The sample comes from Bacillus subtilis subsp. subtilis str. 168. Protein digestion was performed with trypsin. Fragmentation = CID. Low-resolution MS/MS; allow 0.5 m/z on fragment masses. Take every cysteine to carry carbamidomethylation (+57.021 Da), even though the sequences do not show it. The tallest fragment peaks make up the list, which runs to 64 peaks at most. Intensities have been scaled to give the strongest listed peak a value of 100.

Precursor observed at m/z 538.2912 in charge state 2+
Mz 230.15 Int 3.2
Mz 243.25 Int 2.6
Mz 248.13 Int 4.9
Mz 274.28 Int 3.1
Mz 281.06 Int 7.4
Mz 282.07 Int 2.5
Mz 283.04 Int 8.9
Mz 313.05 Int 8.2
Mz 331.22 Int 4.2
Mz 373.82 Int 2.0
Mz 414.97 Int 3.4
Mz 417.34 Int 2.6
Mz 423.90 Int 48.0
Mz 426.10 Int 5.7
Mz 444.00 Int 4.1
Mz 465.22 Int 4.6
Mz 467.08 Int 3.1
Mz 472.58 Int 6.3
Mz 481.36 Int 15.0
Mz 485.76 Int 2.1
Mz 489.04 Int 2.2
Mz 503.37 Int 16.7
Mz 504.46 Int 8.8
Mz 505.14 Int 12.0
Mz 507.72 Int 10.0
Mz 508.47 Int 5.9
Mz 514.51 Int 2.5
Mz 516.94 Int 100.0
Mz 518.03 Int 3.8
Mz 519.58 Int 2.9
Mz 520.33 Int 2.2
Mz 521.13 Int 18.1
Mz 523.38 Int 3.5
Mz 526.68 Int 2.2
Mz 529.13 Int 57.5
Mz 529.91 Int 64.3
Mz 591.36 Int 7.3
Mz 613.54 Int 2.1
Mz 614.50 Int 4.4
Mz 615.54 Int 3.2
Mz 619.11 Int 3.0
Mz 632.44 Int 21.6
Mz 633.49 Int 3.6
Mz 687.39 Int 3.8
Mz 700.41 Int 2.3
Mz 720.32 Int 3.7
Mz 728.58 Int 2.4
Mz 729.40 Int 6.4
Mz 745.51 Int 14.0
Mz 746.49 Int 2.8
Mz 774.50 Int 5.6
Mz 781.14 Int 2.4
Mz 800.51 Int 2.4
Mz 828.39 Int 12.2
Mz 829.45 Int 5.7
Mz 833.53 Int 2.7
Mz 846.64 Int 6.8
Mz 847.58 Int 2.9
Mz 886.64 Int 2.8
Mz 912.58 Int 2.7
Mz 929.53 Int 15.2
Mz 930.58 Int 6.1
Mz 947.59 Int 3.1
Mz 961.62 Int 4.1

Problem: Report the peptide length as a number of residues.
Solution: A total of 9 residues.

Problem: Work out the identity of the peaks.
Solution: 248.13 y2 | 313.05 b3-H2O | 331.22 b3 | 423.90 y7^2 | 481.36 y8^2 | 503.37 y4 | 529.13 precursor-H2O^2 | 614.50 y5-H2O | 632.44 y5 | 633.49 y5 13C | 729.40 b6 | 745.51 y6 | 746.49 y6 13C | 800.51 a7 | 828.39 b7 | 846.64 y7 | 847.58 y7 13C | 912.58 b8-NH3 | 929.53 b8 | 930.58 b8 13C | 961.62 y8

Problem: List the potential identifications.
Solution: [Carbamyl]-ADTLERVTK
Conf.: 90%
Competing matches: none

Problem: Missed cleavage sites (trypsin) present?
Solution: Cleavage did not occur after R6; the total is 1.

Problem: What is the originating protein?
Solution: Acyl carrier protein (acpA, P80643), residues 2 to 10.